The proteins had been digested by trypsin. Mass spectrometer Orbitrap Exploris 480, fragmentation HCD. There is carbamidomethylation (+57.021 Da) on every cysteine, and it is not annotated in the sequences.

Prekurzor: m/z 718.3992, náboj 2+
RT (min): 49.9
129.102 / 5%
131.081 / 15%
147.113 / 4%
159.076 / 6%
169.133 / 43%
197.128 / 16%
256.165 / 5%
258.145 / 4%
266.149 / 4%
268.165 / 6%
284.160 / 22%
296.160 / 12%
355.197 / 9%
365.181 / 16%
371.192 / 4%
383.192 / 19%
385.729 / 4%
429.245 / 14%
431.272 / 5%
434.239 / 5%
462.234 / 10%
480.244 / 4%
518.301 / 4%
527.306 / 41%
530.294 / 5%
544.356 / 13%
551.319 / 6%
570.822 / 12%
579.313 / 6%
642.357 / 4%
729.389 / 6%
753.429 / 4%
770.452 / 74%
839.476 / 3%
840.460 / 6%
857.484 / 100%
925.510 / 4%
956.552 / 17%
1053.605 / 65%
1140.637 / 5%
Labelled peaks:
  147.113 y1 +K
  431.272 y3 +RQ
  544.356 y4 +L
  770.452 y6 +PE
  385.729 y6(2+)
  857.484 y7 +S
  429.245 y7(2+)
  956.552 y8 +V
  1053.605 y9 +P
  527.306 y9(2+)
  1140.637 y10 +S
  570.822 y10(2+)
  296.160 b3 +(-18.01)-ELA
  383.192 b4 +S
  480.244 b5 +P
  579.313 b6 +V
  129.102 y1-H2O
  258.145 y2-NH3
  753.429 y6-NH3
  839.476 y7-H2O
  840.460 y7-NH3
  518.301 y9-H2O(2+)
  365.181 b4-H2O
  462.234 b5-H2O
  197.128 a2
  268.165 a3
  355.197 a4
  551.319 a6
  131.081 internal AS-CO
  159.076 internal AS
  266.149 internal SPV-H2O
  284.160 internal SPV
  371.192 internal SPVS
Proposed peptide: (-18.01)-ELASPVSPELRQK - 75%; else other - 25%
Neutral mass: 1434.784 Da